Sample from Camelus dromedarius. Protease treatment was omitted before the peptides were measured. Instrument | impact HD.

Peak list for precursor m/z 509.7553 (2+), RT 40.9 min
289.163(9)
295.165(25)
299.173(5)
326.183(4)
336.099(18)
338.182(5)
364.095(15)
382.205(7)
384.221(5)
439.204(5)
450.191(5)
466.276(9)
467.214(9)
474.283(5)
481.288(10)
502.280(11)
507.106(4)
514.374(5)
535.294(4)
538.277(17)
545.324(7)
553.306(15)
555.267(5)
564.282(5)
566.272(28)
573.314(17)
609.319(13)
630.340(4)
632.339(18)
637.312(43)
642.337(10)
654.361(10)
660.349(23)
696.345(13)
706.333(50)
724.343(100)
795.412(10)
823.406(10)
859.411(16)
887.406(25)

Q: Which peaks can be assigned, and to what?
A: y2 +YL = 295.165, b4 = 566.272, b5 +A = 637.312, b6 +S = 724.343, b7 +Y = 887.406, b4-CH4SO = 502.280, b5-CH4SO = 573.314, b6-CH4SO = 660.349, b6-H2O = 706.333, b7-CH4SO = 823.406, a4 = 538.277, a5 = 609.319, a6 = 696.345, a7 = 859.411

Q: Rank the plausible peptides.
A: {"M[Oxidation]RYVASYL": 0.99}

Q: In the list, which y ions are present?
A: y2.

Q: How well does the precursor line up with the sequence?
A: The deviation from the calculated m/z of 509.7550 is +0.7 ppm.

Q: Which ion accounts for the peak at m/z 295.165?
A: m/z 295.165 is assigned as y2, that is, the last 2 residues (YL), charge 1+.